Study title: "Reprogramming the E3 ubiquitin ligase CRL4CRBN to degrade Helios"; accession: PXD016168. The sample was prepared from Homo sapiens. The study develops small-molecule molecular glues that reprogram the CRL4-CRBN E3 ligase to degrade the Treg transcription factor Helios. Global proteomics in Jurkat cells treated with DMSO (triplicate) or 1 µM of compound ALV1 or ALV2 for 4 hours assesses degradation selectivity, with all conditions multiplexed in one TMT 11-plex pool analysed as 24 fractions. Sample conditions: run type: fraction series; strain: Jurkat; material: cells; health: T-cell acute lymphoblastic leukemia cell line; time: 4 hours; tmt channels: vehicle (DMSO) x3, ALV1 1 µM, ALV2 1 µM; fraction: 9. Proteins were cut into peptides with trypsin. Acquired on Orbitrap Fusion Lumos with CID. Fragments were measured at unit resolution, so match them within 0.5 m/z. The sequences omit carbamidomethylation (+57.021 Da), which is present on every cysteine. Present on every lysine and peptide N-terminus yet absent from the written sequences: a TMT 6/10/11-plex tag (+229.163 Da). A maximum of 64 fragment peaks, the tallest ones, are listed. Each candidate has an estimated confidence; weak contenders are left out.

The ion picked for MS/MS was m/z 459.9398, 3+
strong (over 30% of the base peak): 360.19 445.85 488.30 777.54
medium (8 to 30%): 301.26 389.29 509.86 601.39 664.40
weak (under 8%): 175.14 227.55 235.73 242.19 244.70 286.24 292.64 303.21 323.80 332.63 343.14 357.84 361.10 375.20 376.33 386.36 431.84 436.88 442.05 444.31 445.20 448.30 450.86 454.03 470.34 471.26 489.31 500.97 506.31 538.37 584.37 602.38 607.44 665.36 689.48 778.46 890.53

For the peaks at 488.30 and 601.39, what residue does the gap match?
The step is 113.09; leucine or isoleucine (L/I) has residue mass 113.08 and matches it.

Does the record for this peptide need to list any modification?
No, nothing to report.

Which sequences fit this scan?
LYTGLIQGQR (almost certain)

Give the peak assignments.
244.70 y4²⁺; 301.26 y5²⁺; 303.21 y2; 357.84 y6²⁺; 360.19 y3; 361.10 y3 isotope; 386.36 y7²⁺; 389.29 b5²⁺; 445.85 b6²⁺; 454.03 prec-H2O³⁺; 471.26 y4-NH3; 488.30 y4; 489.31 y4 isotope; 509.86 b7²⁺; 538.37 b8²⁺; 584.37 y5-NH3; 601.39 y5; 607.44 b3; 664.40 b4; 665.36 b4 isotope; 777.54 b5; 778.46 b5 isotope; 890.53 b6

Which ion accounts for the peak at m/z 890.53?
m/z: 890.53 | Ion: b6 | Description: the first 6 residues (LYTGLI), charge 1+

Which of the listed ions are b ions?
b3, b4, b5, b6, b7 and b8.

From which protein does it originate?
Methylmalonic aciduria type A protein, mitochondrial (MMAA, Q8IVH4), residues 89 to 98.